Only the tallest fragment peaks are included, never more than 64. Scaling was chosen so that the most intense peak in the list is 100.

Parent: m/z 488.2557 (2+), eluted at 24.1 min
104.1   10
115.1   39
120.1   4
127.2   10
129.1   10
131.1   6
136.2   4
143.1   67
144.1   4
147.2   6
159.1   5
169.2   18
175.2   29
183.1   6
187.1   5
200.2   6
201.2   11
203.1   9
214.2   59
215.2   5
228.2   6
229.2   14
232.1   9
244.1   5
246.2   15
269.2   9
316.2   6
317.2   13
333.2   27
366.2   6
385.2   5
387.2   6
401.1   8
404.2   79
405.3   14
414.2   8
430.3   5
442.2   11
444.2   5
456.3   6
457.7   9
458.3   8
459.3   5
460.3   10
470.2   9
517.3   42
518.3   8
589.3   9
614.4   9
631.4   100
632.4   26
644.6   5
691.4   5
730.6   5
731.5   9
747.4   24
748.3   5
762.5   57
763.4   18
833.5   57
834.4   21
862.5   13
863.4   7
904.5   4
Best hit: AAAMNLASAR 0.99
Monoisotopic mass: 974.4967 Da
Mass error: +0.1 ppm
Intensity explained: 71%
Bonds covered: 9 of 9
Residues the ladder does not order: none
Peak annotations: 631.4 y6, 404.2 y4, 143.1 b2, 214.2 b3, 762.5 y7, 833.5 y8, 517.3 y5, 115.1 a2, 175.2 y1, 333.2 y3, 632.4 y6 iso1, 834.4 y8 iso1, 763.4 y7 iso1, 246.2 y2, 229.2 y2-NH3, 405.3 y4 iso1, 317.2 a4, 442.2 b5-NH3, 104.1 immonium M, 614.4 y6-NH3, 518.3 y5 iso1, 387.2 y4-NH3, 228.2 y2-H2O, 904.5 y9

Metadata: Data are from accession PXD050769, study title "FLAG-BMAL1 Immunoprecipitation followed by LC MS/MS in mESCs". The sample analysed here came from Mus musculus. Recorded for this sample: strain: embryonic stem cells; material: nuclear extract; genotype: FLAG-BMAL1 expressing; treatment: anti-FLAG immunoprecipitation; extract: anti-FLAG pull-down, on-bead tryptic digest. Proteolysis was carried out with trypsin. Spectra were recorded on LTQ Orbitrap using HCD fragmentation. Low-resolution MS/MS; allow 0.5 m/z on fragment masses.